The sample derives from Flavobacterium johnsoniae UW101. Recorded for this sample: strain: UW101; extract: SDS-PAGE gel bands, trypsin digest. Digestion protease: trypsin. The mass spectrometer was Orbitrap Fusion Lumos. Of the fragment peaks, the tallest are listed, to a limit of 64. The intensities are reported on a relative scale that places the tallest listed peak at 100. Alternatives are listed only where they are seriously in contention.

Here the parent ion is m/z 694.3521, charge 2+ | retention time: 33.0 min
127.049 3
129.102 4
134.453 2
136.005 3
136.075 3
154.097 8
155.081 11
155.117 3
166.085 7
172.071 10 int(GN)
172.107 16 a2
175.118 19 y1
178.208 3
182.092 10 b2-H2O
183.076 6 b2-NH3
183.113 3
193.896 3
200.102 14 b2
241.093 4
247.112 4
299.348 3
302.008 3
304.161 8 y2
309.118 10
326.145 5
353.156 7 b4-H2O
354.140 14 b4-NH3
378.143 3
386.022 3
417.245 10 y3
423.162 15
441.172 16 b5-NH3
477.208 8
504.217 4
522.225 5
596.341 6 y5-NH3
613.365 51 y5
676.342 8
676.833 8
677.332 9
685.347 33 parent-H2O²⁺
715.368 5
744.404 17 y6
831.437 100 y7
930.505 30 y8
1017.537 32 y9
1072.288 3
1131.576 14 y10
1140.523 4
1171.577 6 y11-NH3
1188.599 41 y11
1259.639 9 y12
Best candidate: QAGNSVSMPVIER
P(correct): 0.99
Modified residues: none
Theoretical neutral mass: 1386.6925 Da
Error: -2.1 ppm
Intensity explained: 75%
Backbone bonds with an ion: 11 of 12
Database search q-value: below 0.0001
Protein: Cytosine-specific methyltransferase (Fjoh_0652, A5FM76)
Species: Flavobacterium johnsoniae
Order not shown by the fragments: P9-V10